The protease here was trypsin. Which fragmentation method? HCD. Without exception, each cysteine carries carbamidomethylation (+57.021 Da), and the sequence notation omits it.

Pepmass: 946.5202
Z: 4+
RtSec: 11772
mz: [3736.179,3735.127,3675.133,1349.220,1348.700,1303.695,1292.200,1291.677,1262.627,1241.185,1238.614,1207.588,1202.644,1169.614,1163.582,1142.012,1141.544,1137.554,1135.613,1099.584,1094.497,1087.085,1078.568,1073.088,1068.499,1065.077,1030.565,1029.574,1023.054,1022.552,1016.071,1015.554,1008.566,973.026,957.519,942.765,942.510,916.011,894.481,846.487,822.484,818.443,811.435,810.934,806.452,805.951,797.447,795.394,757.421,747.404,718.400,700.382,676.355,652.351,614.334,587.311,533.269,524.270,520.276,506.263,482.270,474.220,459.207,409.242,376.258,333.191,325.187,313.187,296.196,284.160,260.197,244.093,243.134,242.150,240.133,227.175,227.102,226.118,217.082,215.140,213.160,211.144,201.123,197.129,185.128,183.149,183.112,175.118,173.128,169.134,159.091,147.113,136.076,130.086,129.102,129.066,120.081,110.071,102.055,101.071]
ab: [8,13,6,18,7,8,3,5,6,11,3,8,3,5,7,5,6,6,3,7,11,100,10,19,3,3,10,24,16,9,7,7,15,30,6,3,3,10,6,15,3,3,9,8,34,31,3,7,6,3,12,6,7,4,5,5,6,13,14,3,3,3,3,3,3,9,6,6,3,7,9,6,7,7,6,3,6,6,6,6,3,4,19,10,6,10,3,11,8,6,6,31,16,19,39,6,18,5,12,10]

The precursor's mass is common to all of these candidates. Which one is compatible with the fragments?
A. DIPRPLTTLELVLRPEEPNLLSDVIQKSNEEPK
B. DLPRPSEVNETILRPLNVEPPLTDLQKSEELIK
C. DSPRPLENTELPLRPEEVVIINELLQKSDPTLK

Chosen: B (DLPRPSEVNETILRPLNVEPPLTDLQKSEELIK). A count of matched b and y ions gives 2 for A, 22 for B and 4 for C.

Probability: 99%
Fragment assignments: Imm-Q at 101.071; Imm-E at 102.055; y1-H2O at 129.102; y1-NH3 at 130.086; y1 at 147.113; internal LP-CO at 183.149; internal TI-H2O at 197.129; a2 at 201.123; internal LP at 211.144; internal TI at 215.140; internal SE at 217.082; internal EP at 227.102; internal IL at 227.175; internal LQ at 242.150; internal EL at 243.134; internal NE at 244.093; y2 at 260.197; internal PLN at 325.187; internal PPLT at 409.242; internal SEEL at 459.207; internal KSEE at 474.220; b4 at 482.270; internal PPLTD at 524.270; y5-NH3 at 614.334; y11^2+ at 652.351; b12^2+ at 676.355; y6-H2O at 700.382; y6 at 718.400; y13^2+ at 757.421; b7 at 795.394; y14-NH3^2+ at 797.447; y14^2+ at 805.951; y14^2+ 13C at 806.452; b14^2+ at 810.934; b14^2+ 13C at 811.435; y7 at 846.487; b8 at 894.481; b16^2+ at 916.011; y8-NH3 at 957.519; b17^2+ at 973.026; b18^2+ at 1022.552; b18^2+ 13C at 1023.054; y19-H2O^2+ at 1073.088; b19-NH3^2+ at 1078.568; b19^2+ at 1087.085; b20^2+ at 1135.613; b10 at 1137.554; y10 at 1202.644; b11 at 1238.614; y11 at 1303.695; b24^2+ at 1348.700